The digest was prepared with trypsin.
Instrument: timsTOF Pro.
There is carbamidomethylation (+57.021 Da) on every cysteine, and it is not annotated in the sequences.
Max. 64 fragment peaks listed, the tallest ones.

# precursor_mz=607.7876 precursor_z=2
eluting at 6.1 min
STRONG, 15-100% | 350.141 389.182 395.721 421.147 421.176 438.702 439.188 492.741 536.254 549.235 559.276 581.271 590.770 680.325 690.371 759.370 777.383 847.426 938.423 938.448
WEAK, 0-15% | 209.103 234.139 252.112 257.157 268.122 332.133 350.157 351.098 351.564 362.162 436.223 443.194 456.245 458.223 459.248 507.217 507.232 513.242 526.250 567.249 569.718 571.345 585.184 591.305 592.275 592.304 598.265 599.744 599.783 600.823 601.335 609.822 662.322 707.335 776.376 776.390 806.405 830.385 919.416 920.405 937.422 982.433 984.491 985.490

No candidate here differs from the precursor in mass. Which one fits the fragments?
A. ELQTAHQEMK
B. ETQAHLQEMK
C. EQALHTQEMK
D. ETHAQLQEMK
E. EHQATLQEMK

D

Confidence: very high
Explained peaks: 350.141: b3-H2O, 389.182: y3-H2O, 421.176: b4-H2O, 439.188: b4, 492.741: y8(2+), 549.235: b5-H2O, 567.249: b5, 662.322: b6-H2O, 680.325: b6, 759.370: y6-NH3, 776.390: y6, 830.385: y7-NH3, 847.426: y7, 919.416: b8-H2O, 920.405: b8-NH3, 937.422: b8, 984.491: y8, 985.490: y8 iso1